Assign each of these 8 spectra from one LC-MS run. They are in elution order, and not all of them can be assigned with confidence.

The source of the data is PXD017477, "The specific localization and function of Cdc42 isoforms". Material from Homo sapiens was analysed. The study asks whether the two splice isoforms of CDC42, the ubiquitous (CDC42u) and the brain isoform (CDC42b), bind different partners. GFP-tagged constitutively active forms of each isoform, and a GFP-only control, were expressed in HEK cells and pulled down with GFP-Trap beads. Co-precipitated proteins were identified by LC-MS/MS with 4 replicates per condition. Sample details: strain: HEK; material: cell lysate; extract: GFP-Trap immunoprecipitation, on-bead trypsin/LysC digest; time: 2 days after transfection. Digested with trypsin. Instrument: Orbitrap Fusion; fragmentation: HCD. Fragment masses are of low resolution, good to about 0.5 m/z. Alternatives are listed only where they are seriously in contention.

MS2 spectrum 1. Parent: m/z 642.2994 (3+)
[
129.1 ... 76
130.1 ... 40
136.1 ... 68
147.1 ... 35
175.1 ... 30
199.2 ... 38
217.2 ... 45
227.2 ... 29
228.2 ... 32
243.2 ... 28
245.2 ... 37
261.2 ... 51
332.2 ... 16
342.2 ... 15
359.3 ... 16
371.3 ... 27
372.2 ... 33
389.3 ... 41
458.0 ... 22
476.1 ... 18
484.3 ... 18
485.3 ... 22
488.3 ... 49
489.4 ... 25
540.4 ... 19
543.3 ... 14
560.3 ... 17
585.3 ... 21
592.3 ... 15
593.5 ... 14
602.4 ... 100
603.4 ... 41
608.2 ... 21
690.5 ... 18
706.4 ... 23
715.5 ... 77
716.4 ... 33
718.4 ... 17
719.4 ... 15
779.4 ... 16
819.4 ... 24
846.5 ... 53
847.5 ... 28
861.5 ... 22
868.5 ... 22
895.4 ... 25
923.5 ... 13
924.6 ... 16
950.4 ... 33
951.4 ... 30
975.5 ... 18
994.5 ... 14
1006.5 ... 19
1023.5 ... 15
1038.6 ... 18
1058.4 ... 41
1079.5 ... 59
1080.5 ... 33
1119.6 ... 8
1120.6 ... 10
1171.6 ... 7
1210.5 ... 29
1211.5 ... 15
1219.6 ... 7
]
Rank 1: MSMKEVDEQ[Deamidated]MLNVQNK (0.95)
Modifications: deamidation on Q9
Formula: C78H133N21O29S3
Fragment matches: 129.1 y1-H2O | 147.1 y1 | 243.2 y2-H2O | 261.2 y2 | 332.2 b3-H2O | 371.3 y3-H2O | 372.2 y3-NH3 | 389.3 y3 | 476.1 b8++ | 488.3 y4 | 540.4 b9++ | 585.3 y5-NH3 | 602.4 y5 | 603.4 y5 M+1 | 706.4 b6 | 715.5 y6 | 716.4 y6 M+1 | 779.4 y13-H2O++ | 846.5 y7 | 847.5 y7 M+1 | 950.4 b8 | 975.5 y8 | 1079.5 b9 | 1080.5 b9 M+1 | 1210.5 b10 | 1211.5 b10 M+1 | 1219.6 y10

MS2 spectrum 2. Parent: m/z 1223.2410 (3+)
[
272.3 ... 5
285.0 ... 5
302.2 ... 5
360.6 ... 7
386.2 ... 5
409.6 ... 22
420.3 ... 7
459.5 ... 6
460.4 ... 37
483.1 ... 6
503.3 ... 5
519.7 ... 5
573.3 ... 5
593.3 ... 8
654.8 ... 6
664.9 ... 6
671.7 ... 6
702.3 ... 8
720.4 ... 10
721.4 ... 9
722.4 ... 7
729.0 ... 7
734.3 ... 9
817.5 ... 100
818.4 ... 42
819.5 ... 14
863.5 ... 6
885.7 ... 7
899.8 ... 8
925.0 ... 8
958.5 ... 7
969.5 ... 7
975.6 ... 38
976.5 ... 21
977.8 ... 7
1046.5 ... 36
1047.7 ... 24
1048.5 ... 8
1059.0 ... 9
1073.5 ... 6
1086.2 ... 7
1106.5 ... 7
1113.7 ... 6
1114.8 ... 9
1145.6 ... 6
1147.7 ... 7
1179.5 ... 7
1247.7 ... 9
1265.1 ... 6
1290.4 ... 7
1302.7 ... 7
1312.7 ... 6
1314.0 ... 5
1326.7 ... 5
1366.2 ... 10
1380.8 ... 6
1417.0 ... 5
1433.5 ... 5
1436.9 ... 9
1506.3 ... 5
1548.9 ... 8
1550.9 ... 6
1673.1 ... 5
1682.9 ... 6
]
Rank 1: KTSTECASSTENSFVVSSSSVSNTTVAGTPPYPTSR with an M+1 precursor (0.85); alternatively another sequence or form (0.15)
Organism: Homo sapiens
Fragment matches: 409.6 y7++ | 460.4 y4 | 720.4 y6 | 817.5 y7 | 818.4 y7 M+1 | 975.6 y9 | 976.5 y9 M+1 | 1046.5 y10 | 1047.7 y10 M+1 | 1145.6 y11 | 1326.7 b13 | 1366.2 b28-H2O++ | 1548.9 y15

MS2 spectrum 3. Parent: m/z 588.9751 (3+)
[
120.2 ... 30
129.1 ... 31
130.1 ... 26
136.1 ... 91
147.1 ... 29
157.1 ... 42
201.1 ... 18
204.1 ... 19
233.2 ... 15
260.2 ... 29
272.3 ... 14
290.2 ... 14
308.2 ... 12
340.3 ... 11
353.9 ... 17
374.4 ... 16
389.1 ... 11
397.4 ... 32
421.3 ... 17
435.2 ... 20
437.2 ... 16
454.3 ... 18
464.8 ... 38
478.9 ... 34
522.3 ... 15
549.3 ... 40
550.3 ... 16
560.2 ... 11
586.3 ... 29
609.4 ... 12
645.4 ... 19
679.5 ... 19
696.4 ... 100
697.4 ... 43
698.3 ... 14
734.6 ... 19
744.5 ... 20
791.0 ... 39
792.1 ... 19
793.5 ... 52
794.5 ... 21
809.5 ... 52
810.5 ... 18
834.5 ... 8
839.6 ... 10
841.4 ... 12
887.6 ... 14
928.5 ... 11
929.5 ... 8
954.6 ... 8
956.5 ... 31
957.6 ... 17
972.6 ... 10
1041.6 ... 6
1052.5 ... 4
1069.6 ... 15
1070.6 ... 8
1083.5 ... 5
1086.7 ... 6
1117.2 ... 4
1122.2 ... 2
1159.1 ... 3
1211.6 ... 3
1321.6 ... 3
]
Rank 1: SPLRPQNYLFGCELK (0.90)
Organism: Homo sapiens
Fragment matches: 120.2 imm F | 129.1 y1-H2O | 136.1 imm Y | 147.1 y1 | 157.1 a2 | 260.2 y2 | 340.3 b6++ | 389.1 y3 | 397.4 b7++ | 437.2 b4-NH3 | 454.3 b4 | 478.9 b8++ | 549.3 y5 | 550.3 y5 M+1 | 560.2 y14+++ | 679.5 b6 | 696.4 y6 | 697.4 y6 M+1 | 734.6 y12++ | 744.5 b13-H2O++ | 791.0 y13++ | 793.5 b7 | 794.5 b7 M+1 | 809.5 y7 | 810.5 y7 M+1 | 839.6 y14++ | 954.6 y8-H2O | 956.5 b8 | 957.6 b8 M+1 | 972.6 y8 | 1041.6 a9 | 1052.5 b9-NH3 | 1069.6 b9 | 1070.6 b9 M+1 | 1086.7 y9

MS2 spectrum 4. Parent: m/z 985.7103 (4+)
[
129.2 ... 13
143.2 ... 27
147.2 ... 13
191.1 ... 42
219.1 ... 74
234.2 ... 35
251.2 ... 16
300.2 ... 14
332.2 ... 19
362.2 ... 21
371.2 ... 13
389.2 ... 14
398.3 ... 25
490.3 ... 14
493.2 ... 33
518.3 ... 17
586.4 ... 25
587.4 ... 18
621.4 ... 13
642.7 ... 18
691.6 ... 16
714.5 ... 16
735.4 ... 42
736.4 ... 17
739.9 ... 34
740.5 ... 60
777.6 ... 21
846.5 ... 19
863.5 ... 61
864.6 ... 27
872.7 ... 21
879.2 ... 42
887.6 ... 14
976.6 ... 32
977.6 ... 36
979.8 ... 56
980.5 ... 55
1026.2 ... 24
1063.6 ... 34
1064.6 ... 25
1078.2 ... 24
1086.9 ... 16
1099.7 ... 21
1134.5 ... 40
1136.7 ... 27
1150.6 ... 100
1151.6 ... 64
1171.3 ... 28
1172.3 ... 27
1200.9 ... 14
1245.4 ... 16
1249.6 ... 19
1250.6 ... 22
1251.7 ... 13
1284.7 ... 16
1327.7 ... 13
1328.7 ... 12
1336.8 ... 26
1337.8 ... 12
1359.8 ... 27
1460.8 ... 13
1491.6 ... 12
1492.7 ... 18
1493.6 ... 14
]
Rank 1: SMIGEPTNFVHTAHVGSGDLFSGM[Oxidation]NSVSSIQNQMQSK with an M+1 precursor (0.98)
Modifications: oxidation on M24
Formula: C165H260N48O58S3
Organism: Homo sapiens
Fragment matches: 129.2 y1-H2O | 147.2 y1 | 191.1 a2 | 219.1 b2 | 234.2 y2 | 332.2 b3 | 362.2 y3 | 371.2 b4-H2O | 389.2 b4 | 490.3 a5 | 493.2 y4 | 518.3 b5 | 621.4 y5 | 735.4 y6 | 736.4 y6 M+1 | 863.5 y7 | 864.6 y7 M+1 | 976.6 y8 | 977.6 b9 | 1026.2 b20++ | 1063.6 y9 | 1064.6 y9 M+1 | 1099.7 b21++ | 1150.6 y10 | 1151.6 y10 M+1 | 1245.4 b24++ | 1249.6 y11 | 1284.7 y36+++ | 1336.8 y12 or b26-H2O++

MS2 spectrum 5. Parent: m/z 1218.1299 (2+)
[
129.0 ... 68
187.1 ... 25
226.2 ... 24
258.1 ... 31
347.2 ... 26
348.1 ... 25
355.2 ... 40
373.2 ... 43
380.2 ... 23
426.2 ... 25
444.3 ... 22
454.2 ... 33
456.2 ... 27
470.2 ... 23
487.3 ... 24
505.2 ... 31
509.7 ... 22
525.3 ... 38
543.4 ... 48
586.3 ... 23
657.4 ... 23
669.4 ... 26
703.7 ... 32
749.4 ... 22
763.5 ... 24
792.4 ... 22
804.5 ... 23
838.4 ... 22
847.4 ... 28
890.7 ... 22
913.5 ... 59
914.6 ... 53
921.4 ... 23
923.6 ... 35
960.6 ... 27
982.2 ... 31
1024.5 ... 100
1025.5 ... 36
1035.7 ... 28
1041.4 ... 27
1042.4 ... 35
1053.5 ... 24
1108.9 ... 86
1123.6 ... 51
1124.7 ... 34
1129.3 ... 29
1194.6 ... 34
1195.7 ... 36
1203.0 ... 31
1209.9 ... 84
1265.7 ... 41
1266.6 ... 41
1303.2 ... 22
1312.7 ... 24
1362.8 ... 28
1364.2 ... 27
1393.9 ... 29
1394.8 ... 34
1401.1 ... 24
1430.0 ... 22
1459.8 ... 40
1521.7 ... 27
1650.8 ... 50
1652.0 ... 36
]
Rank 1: GEVSVALKEQQAAVTSSIMQAMR with an M+1 precursor (0.98)
Modifications: none
Formula: C101H176N30O35S2
Organism: Homo sapiens
Fragment matches: 187.1 b2 | 258.1 a3 | 355.2 b4-H2O | 373.2 b4 | 444.3 a5 | 454.2 b5-H2O | 487.3 y4-H2O | 505.2 y4 | 525.3 b6-H2O | 543.4 b6 | 749.4 y6 | 913.5 b9 | 923.6 y8 | 982.2 y18++ | 1024.5 y9 | 1025.5 y9 M+1 | 1123.6 y10 | 1124.7 y10 M+1 | 1194.6 y11 | 1265.7 y12 | 1393.9 y13 or b14-NH3 | 1521.7 y14 | 1650.8 y15 | 1652.0 y15 M+1

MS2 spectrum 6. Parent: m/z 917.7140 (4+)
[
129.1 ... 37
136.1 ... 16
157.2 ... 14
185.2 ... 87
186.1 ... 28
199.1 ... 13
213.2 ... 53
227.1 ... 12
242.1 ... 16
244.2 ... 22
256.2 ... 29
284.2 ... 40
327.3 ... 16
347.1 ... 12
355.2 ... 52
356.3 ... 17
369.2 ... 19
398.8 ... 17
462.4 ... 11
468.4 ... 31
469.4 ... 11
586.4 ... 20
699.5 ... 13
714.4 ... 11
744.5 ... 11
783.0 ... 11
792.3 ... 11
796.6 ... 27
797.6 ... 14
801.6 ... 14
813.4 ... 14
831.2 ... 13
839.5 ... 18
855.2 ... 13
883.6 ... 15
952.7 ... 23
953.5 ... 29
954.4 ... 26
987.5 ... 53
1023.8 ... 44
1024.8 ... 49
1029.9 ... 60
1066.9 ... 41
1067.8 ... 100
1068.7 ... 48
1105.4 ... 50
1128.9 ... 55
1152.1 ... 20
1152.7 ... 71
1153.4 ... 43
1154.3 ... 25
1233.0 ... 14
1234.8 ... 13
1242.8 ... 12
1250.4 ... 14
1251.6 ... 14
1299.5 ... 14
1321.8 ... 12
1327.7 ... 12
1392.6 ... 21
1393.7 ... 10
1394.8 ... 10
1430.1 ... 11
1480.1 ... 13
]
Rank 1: VIAALLQTMEDQGNQRVQAHAAAALIN[+0.9840]FTEDCPK (0.35); alternatively VIAALLQTMEDQGNQRVQAHAAAALINFTEDCPK with an M+1 precursor (0.30); alternatively VIAALLQTMEDQGN[+0.9840]QRVQAHAAAALINFTEDCPK (0.10); alternatively another sequence or form (0.25)
A deamidated peptide is hard to tell from a heavier isotope of the unmodified one.
Fragment matches for the first candidate: 129.1 y1-H2O | 185.2 a2 | 213.2 b2 | 227.1 y2-NH3 | 244.2 y2 | 256.2 a3 | 284.2 b3 | 327.3 a4 | 347.1 y3 or y6++ | 355.2 b4 | 356.3 b4 M+1 | 462.4 y4 | 468.4 b5 | 469.4 b5 M+1 | 783.0 b22+++ | 801.6 y15++ | 839.5 y7 | 953.5 y26+++ | 954.4 y8 | 987.5 y27+++ | 1029.9 y28+++ | 1067.8 y29+++ | 1105.4 y30+++ | 1128.9 y31+++ | 1152.7 y32+++ | 1251.6 y11 | 1299.5 y24++ | 1393.7 y13 | 1394.8 y13 M+1 | 1430.1 y26++ | 1480.1 y27++ or b28-H2O++

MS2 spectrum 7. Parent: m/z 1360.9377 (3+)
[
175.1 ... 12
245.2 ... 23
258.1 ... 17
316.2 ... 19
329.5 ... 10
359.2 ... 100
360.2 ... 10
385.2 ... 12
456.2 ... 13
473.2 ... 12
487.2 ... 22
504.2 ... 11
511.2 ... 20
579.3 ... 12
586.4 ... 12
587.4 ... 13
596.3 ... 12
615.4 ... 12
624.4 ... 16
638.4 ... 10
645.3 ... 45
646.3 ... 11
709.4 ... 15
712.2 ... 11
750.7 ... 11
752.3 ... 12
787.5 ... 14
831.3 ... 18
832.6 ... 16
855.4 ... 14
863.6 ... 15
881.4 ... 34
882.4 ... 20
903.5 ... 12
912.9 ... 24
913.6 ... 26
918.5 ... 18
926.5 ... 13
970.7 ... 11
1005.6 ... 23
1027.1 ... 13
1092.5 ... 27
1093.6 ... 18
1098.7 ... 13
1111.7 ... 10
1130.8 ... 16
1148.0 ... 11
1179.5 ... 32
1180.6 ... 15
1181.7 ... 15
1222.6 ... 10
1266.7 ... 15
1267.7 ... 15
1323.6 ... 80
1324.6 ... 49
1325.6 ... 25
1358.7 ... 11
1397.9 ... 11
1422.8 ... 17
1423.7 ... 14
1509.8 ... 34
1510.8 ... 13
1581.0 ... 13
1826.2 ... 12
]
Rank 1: MYTDIQEPM[Oxidation]LNAAQEQFGGN[Deamidated]PFASVGSSSSSGEGTQPSR with an M+1 precursor (0.35); alternatively MYTDIQEPM[Oxidation]LNAAQEQFGGNPFASVGSSSSSGEGTQPSR with an M+2 precursor (0.30); alternatively MYTDIQEPM[Oxidation]LNAAQEQ[Deamidated]FGGNPFASVGSSSSSGEGTQPSR with an M+1 precursor (0.10); alternatively MYTDIQEPM[Oxidation]LNAAQ[Deamidated]EQFGGNPFASVGSSSSSGEGTQPSR with an M+1 precursor (0.10); alternatively another sequence or form (0.15)
A deamidated peptide is hard to tell from a heavier isotope of the unmodified one.
Fragment matches for the first candidate: 175.1 y1 | 245.2 y2-NH3 | 359.2 y3 | 360.2 y3 M+1 | 487.2 y4 | 511.2 b4 | 596.3 a5 | 624.4 b5 | 645.3 y6 | 646.3 y6 M+1 | 752.3 b6 | 831.3 y8 | 881.4 b7 | 882.4 b7 M+1 | 912.9 y19++ | 918.5 y9 | 970.7 y20++ | 1005.6 y10 | 1092.5 y11 | 1093.6 y11 M+1 | 1179.5 y12 | 1180.6 y12 M+1 | 1323.6 y14 | 1324.6 y14 M+1 | 1422.8 y15 | 1509.8 y16 | 1510.8 y16 M+1

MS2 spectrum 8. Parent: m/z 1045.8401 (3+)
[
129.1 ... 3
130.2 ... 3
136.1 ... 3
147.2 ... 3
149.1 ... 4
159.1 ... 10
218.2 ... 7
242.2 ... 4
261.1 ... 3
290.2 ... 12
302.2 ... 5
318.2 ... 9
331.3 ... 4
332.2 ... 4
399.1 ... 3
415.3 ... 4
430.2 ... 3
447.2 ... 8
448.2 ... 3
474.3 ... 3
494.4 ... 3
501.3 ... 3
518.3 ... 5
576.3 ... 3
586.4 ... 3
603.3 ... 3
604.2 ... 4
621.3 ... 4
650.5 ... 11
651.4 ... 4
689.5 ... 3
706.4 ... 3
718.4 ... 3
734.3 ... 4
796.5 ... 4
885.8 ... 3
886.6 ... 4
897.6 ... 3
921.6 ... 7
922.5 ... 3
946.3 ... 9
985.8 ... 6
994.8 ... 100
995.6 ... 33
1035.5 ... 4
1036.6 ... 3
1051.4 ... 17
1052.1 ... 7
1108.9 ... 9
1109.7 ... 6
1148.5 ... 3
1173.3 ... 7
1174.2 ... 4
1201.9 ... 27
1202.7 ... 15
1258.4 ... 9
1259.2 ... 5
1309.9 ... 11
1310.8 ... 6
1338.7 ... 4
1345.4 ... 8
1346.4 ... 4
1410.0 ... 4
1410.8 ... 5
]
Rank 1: WMEACLGEDLPPTTELEEGLRN[+0.9840]GVYLAK (0.85); alternatively another sequence or form (0.15)
Organism: Homo sapiens
Fragment matches: 129.1 y1-H2O | 136.1 imm Y | 147.2 y1 | 159.1 imm W | 218.2 y2 | 290.2 a2 | 318.2 b2 | 331.3 y3 | 447.2 b3 | 448.2 b3 M+1 | 494.4 y4 | 518.3 b4 | 603.3 b5-H2O | 621.3 b5 | 650.5 y6 | 651.4 y6 M+1 | 734.3 b6 | 796.5 y14++ | 897.6 y16++ | 921.6 y8 | 922.5 y8 M+1 | 946.3 y17++ | 994.8 y18++ | 1035.5 b9 | 1036.6 b9 M+1 | 1051.4 y19++ or b19++ | 1108.9 y20++ | 1148.5 b10 | 1173.3 y21++ | 1201.9 y22++ | 1258.4 y23++ | 1309.9 y24++ | 1345.4 y25++ | 1410.0 y26++